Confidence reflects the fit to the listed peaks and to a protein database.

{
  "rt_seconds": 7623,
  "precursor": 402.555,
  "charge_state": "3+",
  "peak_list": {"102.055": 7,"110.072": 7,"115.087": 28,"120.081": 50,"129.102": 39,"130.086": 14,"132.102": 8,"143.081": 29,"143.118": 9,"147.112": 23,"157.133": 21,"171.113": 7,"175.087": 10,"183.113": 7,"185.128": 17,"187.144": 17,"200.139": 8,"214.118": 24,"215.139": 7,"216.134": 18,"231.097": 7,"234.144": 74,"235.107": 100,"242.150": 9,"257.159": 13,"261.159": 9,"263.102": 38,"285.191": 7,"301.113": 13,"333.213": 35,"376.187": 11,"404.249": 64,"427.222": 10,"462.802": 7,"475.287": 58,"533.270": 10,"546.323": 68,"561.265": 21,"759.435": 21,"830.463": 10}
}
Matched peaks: 147.112 (y1), 234.144 (y2), 333.213 (y3), 404.249 (y4), 475.287 (y5), 546.323 (y6), 759.435 (y9), 830.463 (y10), 263.102 (b2), 376.187 (b3), 561.265 (b6), 129.102 (y1-H2O), 130.086 (y1-NH3), 216.134 (y2-H2O), 235.107 (a2), 533.270 (a6), 115.087 (int AA-CO), 143.081 (int AA), 143.118 (int VA-CO), 157.133 (int LA-CO), 171.113 (int VA), 185.128 (int LA), 214.118 (int GGV), 242.150 (int LAG), 261.159 (int FL), 120.081 (immonium F)
Peptide: DFLAGGVAAAVSK
Est. probability: 0.99
Theoretical neutral mass: 1204.6452 Da
Bond coverage: 10 of 12
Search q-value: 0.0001
Protein: ADP/ATP translocase 1 (SLC25A4, P12235)
Residues: 11-23
Organism: Homo sapiens
Stretches of unproven order: D1-F2

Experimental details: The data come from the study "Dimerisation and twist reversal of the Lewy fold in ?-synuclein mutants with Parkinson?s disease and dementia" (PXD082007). The material is from Homo sapiens. Proteins were subjected to digestion with trypsin. Dissociation method: HCD.